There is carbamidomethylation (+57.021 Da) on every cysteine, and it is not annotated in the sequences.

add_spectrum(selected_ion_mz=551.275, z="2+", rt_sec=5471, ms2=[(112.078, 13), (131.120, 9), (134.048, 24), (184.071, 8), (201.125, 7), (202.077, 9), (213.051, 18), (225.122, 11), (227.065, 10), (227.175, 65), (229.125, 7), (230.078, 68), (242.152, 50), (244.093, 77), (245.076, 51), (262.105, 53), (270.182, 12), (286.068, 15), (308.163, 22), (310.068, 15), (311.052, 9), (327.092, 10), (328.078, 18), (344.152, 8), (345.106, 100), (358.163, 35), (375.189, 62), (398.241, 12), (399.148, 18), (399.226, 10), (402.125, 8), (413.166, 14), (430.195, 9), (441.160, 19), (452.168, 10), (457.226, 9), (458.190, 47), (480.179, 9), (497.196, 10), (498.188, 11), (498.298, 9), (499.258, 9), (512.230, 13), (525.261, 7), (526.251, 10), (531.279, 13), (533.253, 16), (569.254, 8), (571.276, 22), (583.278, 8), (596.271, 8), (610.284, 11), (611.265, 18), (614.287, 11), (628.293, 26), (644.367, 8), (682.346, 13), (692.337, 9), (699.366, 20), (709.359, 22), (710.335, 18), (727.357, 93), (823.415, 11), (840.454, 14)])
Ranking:
1. NDDLLGVLQD [high]
PTMs: none | Calculated mass: 1100.5350 Da | Matched intensity: 65% | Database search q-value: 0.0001 | Observed mass: 1100.535 Da | Residues the ladder does not order: N1-D2, Q9-D10
Matched peaks:
b_2-NH3: 213.051
int(LL): 227.175
b_2: 230.078
int(LQ): 242.152
y_2-H2O: 244.093
y_2-NH3: 245.076
y_2: 262.105
int(LGV): 270.182
b_3-H2O: 327.092
b_3-NH3: 328.078
b_3: 345.106
y_3-NH3: 358.163
y_3: 375.189
int(GVLQ): 398.241
int(DLLG): 399.226
a_4: 430.195
b_4-NH3: 441.160
y_4-NH3: 457.226
b_4: 458.190
y_5: 531.279
b_5: 571.276
b_6-H2O: 610.284
b_6-NH3: 611.265
b_6: 628.293
y_6: 644.367
b_7-H2O: 709.359
b_7-NH3: 710.335
b_8-NH3: 823.415
b_8: 840.454

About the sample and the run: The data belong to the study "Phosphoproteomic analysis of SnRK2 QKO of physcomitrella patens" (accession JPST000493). Experimental condition: organism: Physcomitrella patens. enzyme=trypsin. Source instrument: TripleTOF 5600.